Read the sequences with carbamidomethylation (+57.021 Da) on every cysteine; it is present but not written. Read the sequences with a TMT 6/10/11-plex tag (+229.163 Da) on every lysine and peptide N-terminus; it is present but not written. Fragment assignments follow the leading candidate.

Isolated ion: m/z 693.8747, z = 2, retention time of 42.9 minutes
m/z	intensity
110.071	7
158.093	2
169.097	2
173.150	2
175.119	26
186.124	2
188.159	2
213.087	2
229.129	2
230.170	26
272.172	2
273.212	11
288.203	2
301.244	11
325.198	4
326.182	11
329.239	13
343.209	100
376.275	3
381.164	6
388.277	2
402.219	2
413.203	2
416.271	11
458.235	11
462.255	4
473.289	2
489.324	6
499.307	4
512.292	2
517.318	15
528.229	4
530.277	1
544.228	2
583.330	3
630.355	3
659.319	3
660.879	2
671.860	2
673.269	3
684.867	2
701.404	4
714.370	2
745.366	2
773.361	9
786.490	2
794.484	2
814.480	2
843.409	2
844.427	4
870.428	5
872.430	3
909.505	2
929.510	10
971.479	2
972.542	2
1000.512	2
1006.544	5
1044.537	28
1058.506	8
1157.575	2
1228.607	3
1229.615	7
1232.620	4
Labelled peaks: 158.093 y1-17, 169.097 internal PA, 175.119 y1, 213.087 internal DP, 229.129 y2-17, 230.170 tag ion, 301.244 a1, 325.198 y3-18, 326.182 y3-17, 329.239 b1, 343.209 y3, 388.277 a2, 413.203 internal PSLD, 416.271 b2, 458.235 y4, 489.324 a3, 499.307 b3-18, 517.318 b3, 528.229 internal PSLDD, 684.867 precursor-18^2, 701.404 b5, 786.490 a6, 814.480 b6, 870.428 y8, 929.510 b7, 971.479 y9, 1044.537 b8, 1058.506 y10
Top candidate: VSTPSLDDPAR (0.99)
Formula: C56[13C]4H100N15[15N]O21 | Precursor error: -0.4 ppm | Explained intensity: 73% | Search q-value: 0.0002 | Protein's organism: Mus musculus | Measured neutral mass: 1385.735 Da

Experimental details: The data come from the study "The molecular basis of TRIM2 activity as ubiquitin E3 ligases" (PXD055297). Organisms in this study: Homo sapiens and Mus musculus. Experimental condition: method: TMT isobaric labelling, high pH reversed-phase fractionation, nanoLC-MS/MS DDA; fraction: fraction 7. Protease for the digest: trypsin. The peptide ions were fragmented by HCD.